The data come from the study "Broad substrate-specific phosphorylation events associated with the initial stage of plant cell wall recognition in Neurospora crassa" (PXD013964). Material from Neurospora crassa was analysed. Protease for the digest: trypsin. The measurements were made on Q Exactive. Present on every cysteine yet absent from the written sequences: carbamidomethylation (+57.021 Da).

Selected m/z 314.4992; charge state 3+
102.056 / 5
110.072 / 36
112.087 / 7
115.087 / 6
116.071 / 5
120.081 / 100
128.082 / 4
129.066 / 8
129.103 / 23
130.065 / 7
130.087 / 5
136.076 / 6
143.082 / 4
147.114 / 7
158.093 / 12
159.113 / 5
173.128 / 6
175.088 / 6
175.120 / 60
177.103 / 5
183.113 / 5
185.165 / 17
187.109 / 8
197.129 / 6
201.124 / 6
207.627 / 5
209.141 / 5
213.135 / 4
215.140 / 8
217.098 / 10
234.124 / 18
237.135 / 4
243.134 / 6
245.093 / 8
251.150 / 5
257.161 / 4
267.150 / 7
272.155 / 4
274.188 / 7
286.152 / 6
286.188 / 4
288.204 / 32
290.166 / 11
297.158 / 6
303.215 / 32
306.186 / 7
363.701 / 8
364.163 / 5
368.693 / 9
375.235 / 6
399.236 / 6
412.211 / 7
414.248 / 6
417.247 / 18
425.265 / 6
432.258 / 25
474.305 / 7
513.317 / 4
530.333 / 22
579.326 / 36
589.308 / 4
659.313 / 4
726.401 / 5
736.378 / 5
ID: TNFFEKR
Reliability: 99%
Competing matches: nothing close
Molecular formula: C43H64N12O12; Monoisotopic mass: 940.4767 Da; Precursor error: -0.9 ppm; Share of listed intensity explained: 44%; Bonds covered: 5 of 6; From protein: Ribonucleoside-diphosphate reductase small chain (rnr-2, Q9C167); Location: 367-373; Organism: Neurospora crassa; Observed mass: 940.476 Da; Order taken from the database: T1-N2
Marked peaks: 120.08 [imm F] | 175.12 [y1] | 579.33 [y4] | 303.22 [y2] | 432.26 [y3] | 158.09 [y1-NH3] | 290.17 [y4 2+] | 363.70 [y5 2+] | 412.21 [y6-NH3 2+] | 112.09 [imm R-NH3] | 414.25 [y3-H2O] | 726.40 [y5] | 102.06 [imm E] | 207.63 [y3-H2O 2+] | 286.19 [y2-NH3]